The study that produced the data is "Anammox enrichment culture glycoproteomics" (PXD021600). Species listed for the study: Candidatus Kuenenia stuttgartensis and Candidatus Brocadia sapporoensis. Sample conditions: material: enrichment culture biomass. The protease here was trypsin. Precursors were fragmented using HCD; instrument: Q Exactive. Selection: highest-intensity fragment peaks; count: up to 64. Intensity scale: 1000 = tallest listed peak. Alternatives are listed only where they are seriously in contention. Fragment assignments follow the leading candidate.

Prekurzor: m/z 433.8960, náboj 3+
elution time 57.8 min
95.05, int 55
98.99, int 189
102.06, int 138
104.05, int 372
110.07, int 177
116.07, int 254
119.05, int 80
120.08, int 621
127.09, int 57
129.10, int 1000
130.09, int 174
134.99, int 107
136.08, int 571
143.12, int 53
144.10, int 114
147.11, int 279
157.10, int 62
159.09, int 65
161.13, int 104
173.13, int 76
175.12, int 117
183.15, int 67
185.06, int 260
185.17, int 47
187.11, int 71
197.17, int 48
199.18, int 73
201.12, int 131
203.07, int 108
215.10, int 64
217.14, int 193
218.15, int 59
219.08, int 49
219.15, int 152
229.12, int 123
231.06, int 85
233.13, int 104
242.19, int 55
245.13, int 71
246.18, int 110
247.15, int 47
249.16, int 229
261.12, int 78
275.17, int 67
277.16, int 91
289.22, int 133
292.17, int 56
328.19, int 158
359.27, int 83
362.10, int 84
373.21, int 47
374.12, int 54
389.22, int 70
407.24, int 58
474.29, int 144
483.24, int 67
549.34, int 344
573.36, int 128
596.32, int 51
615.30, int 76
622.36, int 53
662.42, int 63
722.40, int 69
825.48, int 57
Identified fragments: 147.11 -> y1 +K, 289.22 -> y2 +K[+14.0157], 549.34 -> y4 +PY, 275.17 -> y4²⁺, 662.42 -> y5 +L, 825.48 -> y6 +Y, 231.06 -> b2 +DD, 362.10 -> b3 +M, 129.10 -> y1-H2O, 130.09 -> y1-NH3, 203.07 -> a2, 104.05 -> Imm-M, 136.08 -> Imm-Y
Plausible peptides:
1) DDMLYLPYK[+14.0157]K [fairly high]
Theoretical neutral mass: 1298.6581 Da
Intensity explained: 38%
Cleavages seen: 7 of 9
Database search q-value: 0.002
Protein match: Hypothetical (Triheme) protein (KsCSTR_28140, Q1Q0T9)
Position in protein: 225-234
Stretches of unproven order: P7-Y8